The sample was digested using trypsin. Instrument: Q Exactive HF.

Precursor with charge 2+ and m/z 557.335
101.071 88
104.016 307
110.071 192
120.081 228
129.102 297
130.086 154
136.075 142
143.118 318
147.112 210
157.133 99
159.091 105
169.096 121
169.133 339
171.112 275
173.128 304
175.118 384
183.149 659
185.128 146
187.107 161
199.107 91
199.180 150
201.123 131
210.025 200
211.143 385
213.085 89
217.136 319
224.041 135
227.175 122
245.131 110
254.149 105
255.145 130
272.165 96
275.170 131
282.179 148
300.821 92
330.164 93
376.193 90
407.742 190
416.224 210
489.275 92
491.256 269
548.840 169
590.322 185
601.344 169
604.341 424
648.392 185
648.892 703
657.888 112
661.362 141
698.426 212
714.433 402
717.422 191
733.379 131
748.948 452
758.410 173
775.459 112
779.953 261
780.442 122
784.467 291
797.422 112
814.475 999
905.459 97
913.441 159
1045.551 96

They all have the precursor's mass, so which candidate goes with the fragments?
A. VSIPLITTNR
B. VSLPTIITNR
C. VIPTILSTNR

A, sequence VSIPLITTNR. Matched b and y ions stand at 7 for A, 5 for B and 2 for C.

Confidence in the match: very strong
Interpreted peaks: 814.475 is y7 | 604.341 is y5 | 175.118 is y1 | 491.256 is y4 | 717.422 is y6 | 407.742 is y7++ | 187.107 is b2 | 282.179 is b3-H2O | 169.096 is b2-H2O